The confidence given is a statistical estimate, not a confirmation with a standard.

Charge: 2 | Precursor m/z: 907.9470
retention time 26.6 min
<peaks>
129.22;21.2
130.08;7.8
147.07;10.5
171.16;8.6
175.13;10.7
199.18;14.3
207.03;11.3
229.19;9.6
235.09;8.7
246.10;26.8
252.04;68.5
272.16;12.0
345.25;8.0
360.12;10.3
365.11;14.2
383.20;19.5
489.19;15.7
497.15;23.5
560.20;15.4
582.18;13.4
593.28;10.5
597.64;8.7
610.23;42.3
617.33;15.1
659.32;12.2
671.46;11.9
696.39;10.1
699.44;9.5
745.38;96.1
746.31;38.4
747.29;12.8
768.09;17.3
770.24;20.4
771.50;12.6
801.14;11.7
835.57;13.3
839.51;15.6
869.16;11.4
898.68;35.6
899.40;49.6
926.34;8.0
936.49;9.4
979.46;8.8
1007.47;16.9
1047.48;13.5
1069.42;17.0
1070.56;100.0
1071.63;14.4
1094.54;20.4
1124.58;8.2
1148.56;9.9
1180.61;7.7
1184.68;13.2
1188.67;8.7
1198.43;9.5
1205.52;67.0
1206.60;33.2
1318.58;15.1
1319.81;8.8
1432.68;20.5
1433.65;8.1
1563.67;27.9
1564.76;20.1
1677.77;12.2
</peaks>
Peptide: HNMNIGTWDEKGSVVK
Assignment confidence: 99%
Modified residues: none; Calculated mass: 1813.8781 Da; Error: +0.7 ppm; Backbone bonds with an ion: 13 of 15; Observed mass: 1813.879 Da; Order not fixed by the main ion series: W8-D9, G12-S13
Explained peaks:
252.04: b2
1205.52: y11
610.23: b5
898.68: parent-H2O^2
1206.60: y11 M+1
1563.67: y14
246.10: y2
497.15: b4
1432.68: y13
1564.76: y14 M+1
383.20: b3
1069.42: b9
489.19: y5
839.51: y15^2
617.33: y6
1318.58: y12
365.11: b3-H2O
1047.48: y9
582.18: a5
1677.77: y15
147.07: y1
593.28: b5-NH3
1148.56: y10
1198.43: b10
235.09: b2-NH3
1433.65: y13 M+1
926.34: a8
345.25: y3
1180.61: b10-H2O

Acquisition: The protein sample was treated with trypsin for digestion. How were the spectra acquired? On Orbitrap Fusion, using HCD. The fragment scans are low resolution (about ±0.5 m/z).